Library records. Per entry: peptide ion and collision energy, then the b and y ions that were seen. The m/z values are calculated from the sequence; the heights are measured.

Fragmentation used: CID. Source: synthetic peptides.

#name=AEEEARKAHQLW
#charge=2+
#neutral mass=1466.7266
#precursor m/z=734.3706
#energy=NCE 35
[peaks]
[632.326] 100.0 "b11^2"; [634.331] 20.0 "y10^2"; [575.784] 17.0 "b10^2"; [885.442] 14.0 "b8"; [1022.501] 14.0 "b9"
[583.299] 11.0 "y4"; [814.405] 9.0 "b7"; [686.310] 8.0 "b6"; [569.809] 7.0 "y9^2"; [505.288] 5.0 "y8^2"
[511.754] 4.0 "b9^2"; [1009.569] 4.0 "y8"; [330.130] 3.0 "b3"; [654.336] 3.0 "y5"; [782.431] 3.0 "y6"
[938.532] 3.0 "y7"; [1150.560] 3.0 "b10"; [446.240] 2.0 "y3"; [530.209] 2.0 "b5"; [318.181] 1.0 "y2"
[443.225] 1.0 "b8^2"; [459.172] 1.0 "b4"; [1138.612] 1.0 "y9"
//

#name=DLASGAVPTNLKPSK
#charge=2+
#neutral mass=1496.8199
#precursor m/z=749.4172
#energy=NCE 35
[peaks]
[884.520] 100.0 "y8"; [983.588] 19.0 "y9"; [614.314] 18.0 "b7"; [331.198] 16.0 "y3"; [515.246] 15.0 "b6"
[635.362] 15.0 "y13^2"; [599.843] 12.0 "y12^2"; [691.904] 12.0 "y14^2"; [1111.647] 9.0 "y11"; [1039.542] 6.0 "b11"
[1054.625] 6.0 "y10"; [1198.679] 6.0 "y12"; [459.293] 4.0 "y4"; [300.155] 3.0 "b3"; [442.764] 3.0 "y8^2"
[556.327] 3.0 "y11^2"; [1167.637] 3.0 "b12"; [229.118] 2.0 "b2"; [387.187] 2.0 "b4"; [444.209] 2.0 "b5"
[572.377] 2.0 "y5"; [686.420] 2.0 "y6"; [711.367] 2.0 "b8"; [787.467] 2.0 "y7"; [1269.716] 2.0 "y13"
[1351.722] 1.0 "b14"
//

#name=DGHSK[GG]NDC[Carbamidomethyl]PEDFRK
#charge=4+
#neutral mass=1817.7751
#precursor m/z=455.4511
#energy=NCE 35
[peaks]
[590.756] 100.0 "y9^2"; [476.221] 70.0 "y7^2"; [396.206] 64.0 "y6^2"; [225.645] 62.0 "y3^2"; [563.223] 33.0 "b9^2"
[533.735] 32.0 "y8^2"; [283.158] 30.0 "y4^2"; [503.897] 24.0 "y11^3"; [685.257] 17.0 "b11^2"; [506.197] 15.0 "b12^3"
[565.309] 14.0 "y4"; [434.681] 13.0 "b7^2"; [320.146] 12.0 "b5^2"; [377.167] 11.0 "b6^2"; [514.696] 10.0 "b8^2"
[310.115] 7.0 "b3"; [394.173] 7.0 "y9^3"; [549.583] 7.0 "y12^3"; [791.405] 7.0 "y6"; [627.744] 6.0 "b10^2"
[639.284] 5.0 "b5"; [418.832] 4.0 "b10^3"; [558.230] 4.0 "b13^3"; [303.214] 3.0 "y2"; [356.159] 3.0 "y8^3"
[474.886] 3.0 "y10^3"; [694.352] 3.0 "y5"; [147.113] 2.0 "y1"; [199.077] 1.0 "b4^2"; [264.473] 1.0 "y6^3"
[317.817] 1.0 "y7^3"; [343.467] 1.0 "b8^3"; [375.817] 1.0 "b9^3"; [450.282] 1.0 "y3"; [755.341] 1.0 "y11^2"
[868.354] 1.0 "b7"; [1028.385] 1.0 "b8"
//

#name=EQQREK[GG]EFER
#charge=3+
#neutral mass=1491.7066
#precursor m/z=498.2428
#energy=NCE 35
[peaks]
[554.281] 100.0 "y7^2"; [580.273] 92.0 "y4"; [451.230] 59.0 "y3"; [618.310] 49.0 "y8^2"; [411.709] 48.0 "y5^2"
[476.230] 40.0 "y6^2"; [175.119] 27.0 "y1"; [659.805] 26.0 "b9^2"; [682.339] 21.0 "y9^2"; [457.228] 18.0 "b6^2"
[304.162] 16.0 "y2"; [521.749] 15.0 "b7^2"; [671.311] 14.0 "b5"; [271.638] 10.0 "b4^2"; [822.410] 8.0 "y5"
[258.108] 6.0 "b2"; [595.283] 6.0 "b8^2"; [542.268] 5.0 "b4"; [951.453] 5.0 "y6"; [226.119] 2.0 "y3^2"
[336.159] 2.0 "b5^2"; [290.640] 1.0 "y4^2"; [386.167] 1.0 "b3"
//

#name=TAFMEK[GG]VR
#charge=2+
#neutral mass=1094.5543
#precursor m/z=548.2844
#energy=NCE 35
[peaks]
[462.242] 100.0 "y6^2"; [645.368] 34.0 "y4"; [776.408] 29.0 "y5"; [923.477] 20.0 "y6"; [516.325] 17.0 "y3"
[320.160] 14.0 "b3"; [921.450] 7.0 "b7"; [274.187] 6.0 "y2"; [497.761] 6.0 "y7^2"; [822.381] 5.0 "b6"
[173.092] 4.0 "b2"; [175.119] 4.0 "y1"; [451.201] 3.0 "b4"; [580.244] 3.0 "b5"; [388.708] 1.0 "y5^2"
//